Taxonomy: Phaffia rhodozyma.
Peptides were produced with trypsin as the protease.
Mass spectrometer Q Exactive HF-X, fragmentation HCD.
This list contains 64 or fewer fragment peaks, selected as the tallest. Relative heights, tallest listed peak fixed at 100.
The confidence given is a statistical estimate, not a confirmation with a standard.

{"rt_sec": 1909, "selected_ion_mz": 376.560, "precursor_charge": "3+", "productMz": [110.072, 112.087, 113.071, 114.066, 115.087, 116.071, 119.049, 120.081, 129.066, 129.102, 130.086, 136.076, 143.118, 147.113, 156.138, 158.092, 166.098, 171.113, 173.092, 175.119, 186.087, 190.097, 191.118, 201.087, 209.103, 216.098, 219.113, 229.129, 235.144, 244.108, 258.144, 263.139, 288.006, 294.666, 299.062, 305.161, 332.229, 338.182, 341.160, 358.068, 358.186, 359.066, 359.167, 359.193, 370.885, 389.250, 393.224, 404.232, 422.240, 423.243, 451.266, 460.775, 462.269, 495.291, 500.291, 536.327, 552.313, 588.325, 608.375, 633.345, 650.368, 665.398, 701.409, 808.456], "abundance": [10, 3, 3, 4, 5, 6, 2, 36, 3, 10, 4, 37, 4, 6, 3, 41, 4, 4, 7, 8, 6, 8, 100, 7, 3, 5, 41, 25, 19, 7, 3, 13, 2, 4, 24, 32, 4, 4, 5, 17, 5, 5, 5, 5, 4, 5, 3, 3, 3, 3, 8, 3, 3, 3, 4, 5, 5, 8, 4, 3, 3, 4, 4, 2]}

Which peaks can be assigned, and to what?
175.119 y1 +R; 338.182 y2 +Y; 451.266 y3 +I; 588.325 y4 +H; 294.666 y4^2; 701.409 y5 +L; 500.291 y8^2 +GQI; 158.092 y1-NH3; 370.885 precursor-NH3^3; 110.072 immonium H; 112.087 immonium R-NH3; 136.076 immonium Y

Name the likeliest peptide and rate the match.
KGQILHIYR
How sure: confident, 99%
Not ruled out: none found